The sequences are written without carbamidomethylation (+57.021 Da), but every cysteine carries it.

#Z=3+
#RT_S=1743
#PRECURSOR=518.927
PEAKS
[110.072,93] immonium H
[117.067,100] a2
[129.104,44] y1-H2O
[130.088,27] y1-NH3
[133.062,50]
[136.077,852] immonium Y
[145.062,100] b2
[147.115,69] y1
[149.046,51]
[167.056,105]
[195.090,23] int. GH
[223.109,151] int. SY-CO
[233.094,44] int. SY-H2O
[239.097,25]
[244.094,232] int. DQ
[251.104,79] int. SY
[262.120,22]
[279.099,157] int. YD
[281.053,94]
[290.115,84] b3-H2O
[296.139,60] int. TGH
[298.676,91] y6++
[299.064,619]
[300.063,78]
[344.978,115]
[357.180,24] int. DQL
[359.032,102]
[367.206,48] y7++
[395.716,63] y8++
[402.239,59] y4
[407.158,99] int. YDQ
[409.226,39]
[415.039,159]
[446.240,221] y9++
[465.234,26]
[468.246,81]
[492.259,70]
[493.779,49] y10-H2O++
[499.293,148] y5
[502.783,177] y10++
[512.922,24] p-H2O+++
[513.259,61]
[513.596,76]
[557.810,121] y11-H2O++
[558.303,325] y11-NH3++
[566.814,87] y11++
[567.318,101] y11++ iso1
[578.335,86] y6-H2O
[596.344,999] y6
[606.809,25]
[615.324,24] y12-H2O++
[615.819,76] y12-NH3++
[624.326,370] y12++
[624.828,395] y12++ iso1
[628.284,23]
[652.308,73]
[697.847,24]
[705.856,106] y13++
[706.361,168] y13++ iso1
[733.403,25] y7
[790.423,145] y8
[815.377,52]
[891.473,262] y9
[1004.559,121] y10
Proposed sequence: GSYDQLTGHPPGPTK
Posterior probability: 99%
Matched intensity: 77%
Backbone bonds with an ion: 11 of 14
Taxon: Homo sapiens
Residues the ladder does not order: G1-S2, G12-T14

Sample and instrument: The specimen is from Homo sapiens. Frag. method: HCD.